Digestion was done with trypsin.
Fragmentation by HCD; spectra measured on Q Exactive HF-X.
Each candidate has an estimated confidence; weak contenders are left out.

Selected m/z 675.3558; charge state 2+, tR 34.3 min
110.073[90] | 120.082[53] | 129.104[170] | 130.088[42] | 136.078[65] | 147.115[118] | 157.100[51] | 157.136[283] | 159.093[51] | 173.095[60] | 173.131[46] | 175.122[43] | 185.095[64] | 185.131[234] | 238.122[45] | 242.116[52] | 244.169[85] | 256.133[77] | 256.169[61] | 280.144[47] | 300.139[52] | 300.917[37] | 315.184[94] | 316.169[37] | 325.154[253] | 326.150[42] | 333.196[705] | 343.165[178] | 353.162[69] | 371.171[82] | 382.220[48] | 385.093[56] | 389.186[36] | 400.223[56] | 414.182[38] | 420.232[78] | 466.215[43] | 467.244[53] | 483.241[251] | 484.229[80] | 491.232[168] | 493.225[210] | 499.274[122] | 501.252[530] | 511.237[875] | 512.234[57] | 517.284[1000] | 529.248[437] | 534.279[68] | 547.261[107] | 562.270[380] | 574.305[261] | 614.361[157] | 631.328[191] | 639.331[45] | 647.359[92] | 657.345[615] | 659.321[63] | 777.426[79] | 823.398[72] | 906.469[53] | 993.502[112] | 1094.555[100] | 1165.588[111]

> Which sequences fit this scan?
AIATSEYPTATPK - 0.90

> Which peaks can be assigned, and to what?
{"y1": 147.115, "y2": 244.169, "y6": 614.361, "y7": 777.426, "y8": 906.469, "y9": 993.502, "y10": 1094.555, "y11": 1165.588, "b2": 185.131, "b3": 256.169, "y1-18": 129.104, "y1-17": 130.088, "y12-17^2+": 631.328, "a2": 157.136, "Y immonium": 136.078}

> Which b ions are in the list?
b2 and b3.

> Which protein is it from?
NEAT domain-containing protein (CKN69_09375, A0A7Z8G4K0, Carnobacterium divergens), residues 328 to 340.

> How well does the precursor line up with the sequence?
That is an error of +7.1 ppm, since the calculated m/z is 675.3510.